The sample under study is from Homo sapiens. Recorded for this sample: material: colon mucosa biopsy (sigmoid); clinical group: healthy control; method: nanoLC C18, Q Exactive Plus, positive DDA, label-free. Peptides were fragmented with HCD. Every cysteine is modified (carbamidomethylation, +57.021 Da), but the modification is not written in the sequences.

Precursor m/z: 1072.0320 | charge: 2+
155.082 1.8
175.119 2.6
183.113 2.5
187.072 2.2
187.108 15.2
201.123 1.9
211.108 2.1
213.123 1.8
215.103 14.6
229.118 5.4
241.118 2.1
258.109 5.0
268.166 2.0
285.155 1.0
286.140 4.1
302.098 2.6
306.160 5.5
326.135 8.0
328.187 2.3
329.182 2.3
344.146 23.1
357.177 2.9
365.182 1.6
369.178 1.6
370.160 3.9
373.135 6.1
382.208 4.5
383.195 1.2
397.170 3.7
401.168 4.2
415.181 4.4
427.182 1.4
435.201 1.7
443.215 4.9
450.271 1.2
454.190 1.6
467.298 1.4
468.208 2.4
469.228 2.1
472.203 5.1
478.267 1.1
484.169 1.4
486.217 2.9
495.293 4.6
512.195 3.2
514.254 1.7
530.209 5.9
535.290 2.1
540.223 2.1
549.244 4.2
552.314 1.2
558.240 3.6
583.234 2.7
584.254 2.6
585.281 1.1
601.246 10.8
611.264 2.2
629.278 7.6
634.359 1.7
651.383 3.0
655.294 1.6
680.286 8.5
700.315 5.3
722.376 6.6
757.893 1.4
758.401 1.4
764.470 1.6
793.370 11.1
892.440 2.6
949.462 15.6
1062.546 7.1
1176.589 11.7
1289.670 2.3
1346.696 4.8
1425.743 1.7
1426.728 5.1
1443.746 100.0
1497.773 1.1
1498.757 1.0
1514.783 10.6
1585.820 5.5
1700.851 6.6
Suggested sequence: N[+0.9840]VEVDAAPGLNLGVIMNEMR - almost certain, 99%
Molecular formula: C90H151N25O31S2 | Monoisotopic mass: 2142.0449 Da | Explained intensity: 78% | Bonds covered: 18 of 19 | From protein: Keratin, type I cytoskeletal 20 (KRT20, P35900) | Protein positions: 224-243 | Taxon: Homo sapiens | Neutral mass: 2142.049 Da
Assignments: 175.119: y1 | 306.160: y2 | 435.201: y3 | 549.244: y4 | 680.286: y5 | 793.370: y6 | 892.440: y7 | 949.462: y8 | 1062.546: y9 | 1176.589: y10 | 1289.670: y11 | 1346.696: y12 | 1443.746: y13 | 722.376: y13++ | 1514.783: y14 | 757.893: y14++ | 1585.820: y15 | 1700.851: y16 | 215.103: b2 | 344.146: b3 | 443.215: b4 | 558.240: b5 | 629.278: b6 | 700.315: b7 | 1425.743: y13-H2O | 1426.728: y13-NH3 | 326.135: b3-H2O | 611.264: b6-H2O | 187.108: a2 | 155.082: int. PG | 187.072: int. DA | 201.123: int. VE-CO | 211.108: int. VE-H2O | 229.118: int. VE | 258.109: int. DAA | 268.166: int. PGL | 285.155: int. GLN | 286.140: int. VDA | 328.187: int. VEV | 357.177: int. VDAA | 382.208: int. PGLN | 415.181: int. EVDA | 495.293: int. PGLNL | 552.314: int. PGLNLG | 758.401: y14++ 13C